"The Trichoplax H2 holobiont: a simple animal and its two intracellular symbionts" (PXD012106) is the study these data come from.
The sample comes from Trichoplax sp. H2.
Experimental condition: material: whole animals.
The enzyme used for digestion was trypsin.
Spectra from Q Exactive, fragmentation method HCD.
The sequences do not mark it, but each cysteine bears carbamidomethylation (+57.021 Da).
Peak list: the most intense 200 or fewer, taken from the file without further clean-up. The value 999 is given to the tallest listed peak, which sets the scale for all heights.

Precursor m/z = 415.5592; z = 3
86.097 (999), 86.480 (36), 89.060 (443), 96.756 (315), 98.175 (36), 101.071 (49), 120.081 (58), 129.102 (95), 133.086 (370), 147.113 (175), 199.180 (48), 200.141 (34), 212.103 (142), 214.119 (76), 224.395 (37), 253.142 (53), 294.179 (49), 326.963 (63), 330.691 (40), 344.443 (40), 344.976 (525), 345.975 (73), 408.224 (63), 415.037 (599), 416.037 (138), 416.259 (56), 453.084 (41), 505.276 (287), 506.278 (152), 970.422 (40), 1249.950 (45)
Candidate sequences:
1. VNLGDQLPNFK (confidence 99%)
Modifications: none
Elemental formula: C56H89N15O17
Calculated monoisotopic mass: 1243.6561 Da
Matched intensity: 42%
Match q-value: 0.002
Protein: Thioredoxin domain-containing protein (TRIADDRAFT_49888, B3RP43)
Protein positions: 2-12
Residues whose order the peaks leave open: V1-N2, L3-L7
Labelled peaks: y1 (147.113), y2 (294.179), y3 (408.224), y4 (505.276), y4²⁺ (253.142), b2 (214.119), y1-H2O (129.102), internal-PN (212.103), L/I immonium (86.097), Q immonium (101.071), F immonium (120.081), y4 iso1 (506.278)